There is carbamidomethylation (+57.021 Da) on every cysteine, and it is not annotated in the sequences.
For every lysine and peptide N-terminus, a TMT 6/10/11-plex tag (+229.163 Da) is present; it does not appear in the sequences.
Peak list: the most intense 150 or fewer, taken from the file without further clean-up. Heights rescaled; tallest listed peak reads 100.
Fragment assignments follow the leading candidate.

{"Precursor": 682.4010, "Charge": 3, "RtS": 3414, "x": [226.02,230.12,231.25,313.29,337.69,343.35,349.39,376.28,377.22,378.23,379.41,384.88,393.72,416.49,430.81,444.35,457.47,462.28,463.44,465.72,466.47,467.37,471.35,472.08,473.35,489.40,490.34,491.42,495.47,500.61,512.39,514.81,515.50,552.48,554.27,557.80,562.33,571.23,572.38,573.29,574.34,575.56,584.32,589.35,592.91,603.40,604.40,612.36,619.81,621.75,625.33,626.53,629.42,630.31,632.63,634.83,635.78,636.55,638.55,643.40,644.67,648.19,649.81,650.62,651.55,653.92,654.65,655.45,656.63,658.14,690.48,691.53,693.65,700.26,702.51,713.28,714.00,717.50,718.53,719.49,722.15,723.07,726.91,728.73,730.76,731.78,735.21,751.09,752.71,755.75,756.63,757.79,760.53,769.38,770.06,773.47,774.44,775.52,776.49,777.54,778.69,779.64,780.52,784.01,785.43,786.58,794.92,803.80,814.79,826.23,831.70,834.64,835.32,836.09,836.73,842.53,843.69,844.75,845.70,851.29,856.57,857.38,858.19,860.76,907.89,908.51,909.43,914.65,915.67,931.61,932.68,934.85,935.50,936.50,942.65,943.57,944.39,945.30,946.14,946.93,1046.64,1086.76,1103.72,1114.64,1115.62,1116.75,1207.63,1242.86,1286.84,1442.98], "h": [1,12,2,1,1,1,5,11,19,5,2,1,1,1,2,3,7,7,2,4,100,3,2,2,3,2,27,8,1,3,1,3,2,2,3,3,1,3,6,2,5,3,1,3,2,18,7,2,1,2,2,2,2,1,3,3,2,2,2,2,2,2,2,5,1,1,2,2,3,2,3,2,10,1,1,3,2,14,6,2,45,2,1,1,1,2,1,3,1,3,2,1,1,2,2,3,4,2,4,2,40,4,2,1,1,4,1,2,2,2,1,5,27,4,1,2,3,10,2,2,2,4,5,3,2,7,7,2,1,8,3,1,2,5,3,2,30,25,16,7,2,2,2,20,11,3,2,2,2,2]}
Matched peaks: 466.47 -> y7++; 722.15 -> y13++; 778.69 -> y14++; 835.32 -> y15++ or b15++; 490.34 -> b2; 1114.64 -> b9; 377.22 -> b1; 603.40 -> b3; 717.50 -> b5; 1115.62 -> b9 M+1; 376.28 -> y1; 693.65 -> y12++; 491.42 -> b2 M+1; 931.61 -> y7; 604.40 -> b3 M+1; 572.38 -> y3-NH3; 718.53 -> b5 M+1; 378.23 -> b1 M+1; 589.35 -> y3; 932.68 -> y7 M+1; 690.48 -> y4; 942.65 -> b7; 557.80 -> b9++; 430.81 -> y6++; 573.29 -> y3-NH3 M+1; 943.57 -> b7 M+1
Best candidate: FIIGGPQGDAGLTGRK (confidence 99%)
Chemical formula: C86[13C]8H155N23[15N]2O25
Theoretical neutral mass: 2044.1835 Da
Mass error: -1.1 ppm
Intensity explained: 52%
Protein match: methionine adenosyltransferase (PECAL_5P18070, A0A8J2T0S0)
Organism: Pelagomonas calceolata
Observed mass: 2044.181 Da

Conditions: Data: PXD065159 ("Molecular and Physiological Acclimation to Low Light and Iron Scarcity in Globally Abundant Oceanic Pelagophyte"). The origin of the sample is Pelagomonas calceolata. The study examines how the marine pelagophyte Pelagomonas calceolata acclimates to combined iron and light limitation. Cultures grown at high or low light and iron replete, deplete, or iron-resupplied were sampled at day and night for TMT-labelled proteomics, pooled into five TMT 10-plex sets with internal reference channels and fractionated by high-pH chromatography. The peptides result from digestion with trypsin. The instrument was LTQ Orbitrap Velos, and the fragmentation method was CID. Fragment tolerance: 0.5 m/z.